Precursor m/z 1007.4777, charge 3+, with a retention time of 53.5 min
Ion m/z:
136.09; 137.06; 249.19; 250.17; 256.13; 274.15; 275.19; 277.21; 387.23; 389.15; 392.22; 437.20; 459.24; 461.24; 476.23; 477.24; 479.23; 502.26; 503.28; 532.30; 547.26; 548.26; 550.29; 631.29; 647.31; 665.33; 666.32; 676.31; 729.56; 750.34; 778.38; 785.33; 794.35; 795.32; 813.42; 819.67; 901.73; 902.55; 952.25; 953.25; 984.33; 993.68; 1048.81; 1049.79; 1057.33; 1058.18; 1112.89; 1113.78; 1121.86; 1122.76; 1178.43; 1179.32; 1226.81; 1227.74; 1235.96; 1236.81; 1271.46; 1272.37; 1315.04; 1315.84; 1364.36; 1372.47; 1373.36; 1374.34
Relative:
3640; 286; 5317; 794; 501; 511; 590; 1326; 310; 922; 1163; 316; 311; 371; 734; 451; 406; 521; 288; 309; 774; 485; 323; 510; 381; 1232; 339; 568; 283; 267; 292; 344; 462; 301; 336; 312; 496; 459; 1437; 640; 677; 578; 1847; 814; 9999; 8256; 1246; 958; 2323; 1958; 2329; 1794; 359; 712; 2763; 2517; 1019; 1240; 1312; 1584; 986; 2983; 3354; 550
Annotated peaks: nothing assigned
Top candidate: unassigned

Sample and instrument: The analysed material came from Homo sapiens. Protease used: trypsin. Fragmentation by HCD; spectra measured on Orbitrap Fusion. Fragments were measured at unit resolution, so match them within 0.5 m/z.